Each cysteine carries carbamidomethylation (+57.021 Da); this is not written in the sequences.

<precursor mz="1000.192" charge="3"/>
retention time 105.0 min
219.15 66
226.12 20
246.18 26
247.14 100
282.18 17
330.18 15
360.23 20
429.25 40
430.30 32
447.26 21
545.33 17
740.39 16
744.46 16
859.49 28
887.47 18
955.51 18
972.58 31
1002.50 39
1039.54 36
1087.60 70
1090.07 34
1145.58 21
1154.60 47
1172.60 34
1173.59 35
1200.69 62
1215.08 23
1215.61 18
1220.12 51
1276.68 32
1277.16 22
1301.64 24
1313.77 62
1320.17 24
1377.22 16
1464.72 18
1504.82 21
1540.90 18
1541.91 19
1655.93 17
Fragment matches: a2 (219.15), y2 (246.18), b2 (247.14), b3 (360.23), b4-H2O (429.25), y4 (430.30), b4 (447.26), y5 (545.33), y7 (744.46), y8 (859.49), y9 (972.58), y18++ (1039.54), y10 (1087.60), y19++ (1090.07), y20-H2O++ (1145.58), y20++ (1154.60), y11 (1200.69), y21++ (1220.12), y12 (1313.77), y23++ (1320.17), b24++ (1377.22), y14 (1540.90), y14 13C (1541.91), y15 (1655.93)
First choice: VFLSLMETGW(diox)FDNLLLDIDKADAIVK
Posterior probability: 85%
Alternatives: something else, 15%
Mods: dioxidation on W10
Molecular formula: C138H216N30O42S
Calculated mass: 2997.5409 Da
Bonds covered: 18 of 25
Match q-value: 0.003
Order not shown by the fragments: V1-F2, G9-F11, N13-L14, K20-A21, A23-I24, V25-K26

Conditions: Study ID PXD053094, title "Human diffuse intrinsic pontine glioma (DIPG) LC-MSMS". The sample was prepared from Homo sapiens. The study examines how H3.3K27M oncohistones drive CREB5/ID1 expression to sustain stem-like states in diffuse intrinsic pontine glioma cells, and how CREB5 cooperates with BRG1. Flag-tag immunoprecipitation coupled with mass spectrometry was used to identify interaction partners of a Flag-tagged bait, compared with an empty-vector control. Recorded for this sample: material: anti-Flag immunoprecipitate from whole-cell lysate; extract: Flag affinity pull-down, SDS-PAGE gel bands. Protease used: trypsin. The spectra come from Q Exactive HF, and fragmentation was by HCD.